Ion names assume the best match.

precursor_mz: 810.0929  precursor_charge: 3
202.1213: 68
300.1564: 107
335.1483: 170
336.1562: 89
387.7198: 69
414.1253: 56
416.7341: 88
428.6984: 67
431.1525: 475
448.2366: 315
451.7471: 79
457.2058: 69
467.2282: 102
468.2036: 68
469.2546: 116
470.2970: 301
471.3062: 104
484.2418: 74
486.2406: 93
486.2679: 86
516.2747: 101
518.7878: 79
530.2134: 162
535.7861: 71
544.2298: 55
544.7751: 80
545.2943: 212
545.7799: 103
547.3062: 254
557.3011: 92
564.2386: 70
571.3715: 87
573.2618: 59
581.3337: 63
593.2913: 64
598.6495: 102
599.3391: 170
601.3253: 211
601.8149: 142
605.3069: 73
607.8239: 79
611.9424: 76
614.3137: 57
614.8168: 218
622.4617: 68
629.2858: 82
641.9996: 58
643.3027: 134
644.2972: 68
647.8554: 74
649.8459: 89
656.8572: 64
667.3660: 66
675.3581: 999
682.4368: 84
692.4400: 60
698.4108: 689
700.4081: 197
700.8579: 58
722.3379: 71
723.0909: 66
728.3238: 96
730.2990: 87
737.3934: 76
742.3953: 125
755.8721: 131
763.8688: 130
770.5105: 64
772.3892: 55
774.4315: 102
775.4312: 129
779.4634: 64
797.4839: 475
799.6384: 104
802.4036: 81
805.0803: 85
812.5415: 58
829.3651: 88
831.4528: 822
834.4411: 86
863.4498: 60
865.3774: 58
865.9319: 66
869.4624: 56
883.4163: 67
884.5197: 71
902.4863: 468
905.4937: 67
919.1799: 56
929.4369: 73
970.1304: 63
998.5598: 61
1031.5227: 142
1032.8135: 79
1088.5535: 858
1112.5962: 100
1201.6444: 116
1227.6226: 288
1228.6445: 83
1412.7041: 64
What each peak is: [(335.1483, "y2"), (448.2366, "y3"), (547.3062, "y4"), (675.3581, "y5"), (774.4315, "y6"), (387.7198, "y6^2+"), (831.4528, "y7"), (902.4863, "y8"), (451.7471, "y8^2+"), (1031.5227, "y9"), (516.2747, "y9^2+"), (1088.5535, "y10"), (544.7751, "y10^2+"), (1201.6444, "y11"), (601.3253, "y11^2+"), (865.9319, "y16^2+"), (599.3391, "b5"), (698.4108, "b6"), (797.4839, "b7"), (884.5197, "b8"), (998.5598, "b9"), (1112.5962, "b10"), (1227.6226, "b11"), (614.3137, "b11^2+"), (1412.7041, "y13-H2O"), (763.8688, "y14-H2O^2+"), (581.3337, "b5-H2O"), (779.4634, "b7-H2O"), (605.3069, "b11-H2O^2+"), (300.1564, "int IGE"), (431.1525, "int SNND"), (457.2058, "int NNDI"), (470.2970, "int KELV")]
Assignment: DLKELVVSNNDIGEAGVQVLC[Carbamidomethyl]R
Chance of being right: 99%
Mods: carbamidomethylation on C21 | Calculated mass: 2427.2428 Da | Precursor mass error: +5.8 ppm | Matched intensity: 58% | Neutral mass: 2427.257 Da | Order not fixed by the main ion series: D1-L5, C21-R22

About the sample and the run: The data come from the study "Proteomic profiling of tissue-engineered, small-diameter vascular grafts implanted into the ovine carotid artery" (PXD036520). The sample was obtained from Ovis aries. Proteomic profiling of biodegradable small-diameter tissue-engineered vascular grafts explanted from the sheep carotid artery after long-term implantation, to find molecular signatures of graft remodelling or failure. Grafts are compared with intact contralateral carotid arteries from the same animals. Digested with trypsin. Instrument for these spectra: timsTOF Pro.